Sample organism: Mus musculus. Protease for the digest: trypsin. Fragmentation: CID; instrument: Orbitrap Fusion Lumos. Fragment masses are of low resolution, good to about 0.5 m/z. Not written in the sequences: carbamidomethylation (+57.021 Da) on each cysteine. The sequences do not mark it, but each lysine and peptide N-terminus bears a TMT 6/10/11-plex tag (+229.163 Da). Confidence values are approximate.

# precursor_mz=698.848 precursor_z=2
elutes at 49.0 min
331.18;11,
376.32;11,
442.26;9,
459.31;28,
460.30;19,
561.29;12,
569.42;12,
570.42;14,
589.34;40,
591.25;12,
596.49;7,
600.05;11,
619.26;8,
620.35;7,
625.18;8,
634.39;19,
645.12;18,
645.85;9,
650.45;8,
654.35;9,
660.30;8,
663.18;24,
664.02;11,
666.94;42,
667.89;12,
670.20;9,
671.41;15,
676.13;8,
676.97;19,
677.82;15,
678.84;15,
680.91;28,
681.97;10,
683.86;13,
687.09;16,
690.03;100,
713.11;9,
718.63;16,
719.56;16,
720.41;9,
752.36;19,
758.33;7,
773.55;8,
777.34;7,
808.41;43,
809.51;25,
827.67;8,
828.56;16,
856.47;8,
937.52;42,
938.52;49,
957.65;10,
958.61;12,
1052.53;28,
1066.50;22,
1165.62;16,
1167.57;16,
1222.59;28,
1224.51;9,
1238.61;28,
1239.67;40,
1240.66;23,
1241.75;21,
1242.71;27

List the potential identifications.
TEEYGENLGR, 99%

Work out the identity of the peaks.
| m/z | ion |
|---|---|
| 331.18 | b1 |
| 442.26 | b2-H2O or y4-NH3 |
| 459.31 | y4 |
| 460.30 | b2 |
| 561.29 | a3 |
| 589.34 | b3 |
| 690.03 | precursor-H2O++ |
| 752.36 | b4 |
| 808.41 | y7 |
| 937.52 | y8 |
| 938.52 | b6 |
| 1052.53 | b7 |
| 1066.50 | y9 |
| 1165.62 | b8 |
| 1222.59 | b9 |